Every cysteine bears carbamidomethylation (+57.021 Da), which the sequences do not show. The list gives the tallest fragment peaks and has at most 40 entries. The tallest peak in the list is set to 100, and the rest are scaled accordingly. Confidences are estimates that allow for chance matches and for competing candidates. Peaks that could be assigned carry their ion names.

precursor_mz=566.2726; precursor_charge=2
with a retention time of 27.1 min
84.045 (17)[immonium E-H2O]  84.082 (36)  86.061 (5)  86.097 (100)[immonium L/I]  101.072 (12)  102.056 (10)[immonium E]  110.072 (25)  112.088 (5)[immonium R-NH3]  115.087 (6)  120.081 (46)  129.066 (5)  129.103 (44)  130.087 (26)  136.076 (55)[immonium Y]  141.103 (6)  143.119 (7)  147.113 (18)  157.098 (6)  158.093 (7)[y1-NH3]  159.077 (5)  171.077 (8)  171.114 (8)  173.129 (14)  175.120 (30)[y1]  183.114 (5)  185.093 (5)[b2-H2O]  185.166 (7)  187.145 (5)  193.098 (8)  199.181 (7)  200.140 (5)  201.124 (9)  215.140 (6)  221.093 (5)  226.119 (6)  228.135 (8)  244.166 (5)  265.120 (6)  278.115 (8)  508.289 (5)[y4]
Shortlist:
1. TTYEEYLGR: 90%
Theoretical neutral mass: 1130.5244 Da
Error: +5.5 ppm
Backbone bonds with an ion: 2 of 8
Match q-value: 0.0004
Source protein: Lactotransferrin (LTF, H0VHZ5)
Protein positions: 676-684
Taxon: Cavia porcellus
Residues whose order the peaks leave open: T1-E5, Y6-G8

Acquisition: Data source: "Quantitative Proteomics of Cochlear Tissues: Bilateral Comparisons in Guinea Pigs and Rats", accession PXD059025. Organisms in this study: Rattus norvegicus and Cavia porcellus. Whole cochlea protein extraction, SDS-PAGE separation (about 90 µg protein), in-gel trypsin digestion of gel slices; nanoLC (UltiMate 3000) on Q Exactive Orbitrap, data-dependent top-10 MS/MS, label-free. Conditions of this sample: run type: fraction series; material: cochlea (whole tissue); health: healthy; extract: SDS-PAGE in-gel trypsin digest; fraction: gel slice 3. Peptides were produced with trypsin as the protease. The fragmentation method was HCD, and the measurements were made on Q Exactive.